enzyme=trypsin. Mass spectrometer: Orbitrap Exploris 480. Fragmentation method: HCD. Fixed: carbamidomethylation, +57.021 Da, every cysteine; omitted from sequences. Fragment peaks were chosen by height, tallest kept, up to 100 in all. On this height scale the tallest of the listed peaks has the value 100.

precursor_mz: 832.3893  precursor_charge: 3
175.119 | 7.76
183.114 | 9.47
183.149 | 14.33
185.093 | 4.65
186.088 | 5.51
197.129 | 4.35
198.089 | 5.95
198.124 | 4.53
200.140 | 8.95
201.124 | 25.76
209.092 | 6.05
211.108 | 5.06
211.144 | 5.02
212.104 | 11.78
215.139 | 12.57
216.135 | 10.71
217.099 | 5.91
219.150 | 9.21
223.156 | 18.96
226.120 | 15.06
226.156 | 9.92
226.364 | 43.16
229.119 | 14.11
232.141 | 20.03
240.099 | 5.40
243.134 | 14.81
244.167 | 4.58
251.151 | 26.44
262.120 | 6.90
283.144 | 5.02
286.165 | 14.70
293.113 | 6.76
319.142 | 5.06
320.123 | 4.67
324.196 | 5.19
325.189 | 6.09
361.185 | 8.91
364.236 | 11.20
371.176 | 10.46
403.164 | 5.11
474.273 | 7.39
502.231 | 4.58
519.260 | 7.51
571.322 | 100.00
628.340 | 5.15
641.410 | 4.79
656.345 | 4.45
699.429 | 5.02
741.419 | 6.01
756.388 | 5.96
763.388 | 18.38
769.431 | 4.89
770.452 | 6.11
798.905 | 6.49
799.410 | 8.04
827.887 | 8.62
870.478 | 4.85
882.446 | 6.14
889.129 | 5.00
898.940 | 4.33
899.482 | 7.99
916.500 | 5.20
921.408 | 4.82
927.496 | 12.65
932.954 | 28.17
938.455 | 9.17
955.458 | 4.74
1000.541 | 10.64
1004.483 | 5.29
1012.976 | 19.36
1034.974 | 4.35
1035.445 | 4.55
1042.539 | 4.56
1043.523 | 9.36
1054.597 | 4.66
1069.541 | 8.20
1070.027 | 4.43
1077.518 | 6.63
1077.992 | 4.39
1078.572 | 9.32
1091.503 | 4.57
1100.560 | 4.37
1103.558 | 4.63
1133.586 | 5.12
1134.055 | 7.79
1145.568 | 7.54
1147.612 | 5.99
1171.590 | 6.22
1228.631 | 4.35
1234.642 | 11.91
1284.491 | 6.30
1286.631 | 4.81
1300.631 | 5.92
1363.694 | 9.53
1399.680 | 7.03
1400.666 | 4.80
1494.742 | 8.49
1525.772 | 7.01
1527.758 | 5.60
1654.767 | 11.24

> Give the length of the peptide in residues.
20 residues in total.

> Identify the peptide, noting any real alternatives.
EVLECPICMESFTEEQLRPK (near certain)

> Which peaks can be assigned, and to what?
y2 (244.167), y5 (641.410), y6 (770.452), y7 (899.482), y8 (1000.541), y9 (1147.612), y10 (1234.642), y11 (1363.694), y12 (1494.742), y13 (1654.767), y13++ (827.887), y15++ (932.954), y16++ (1012.976), b2 (229.119), y2-H2O (226.156), b2-H2O (211.108), b3-H2O (324.196), a2 (201.124)

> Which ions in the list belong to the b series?
b2.

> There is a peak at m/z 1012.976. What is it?
The peak at m/z 1012.976 belongs to y16++, i.e. the last 16 residues (CPICMESFTEEQLRPK), charge 2+.

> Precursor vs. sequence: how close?
Calculated m/z 832.3920 implies an error of -3.3 ppm.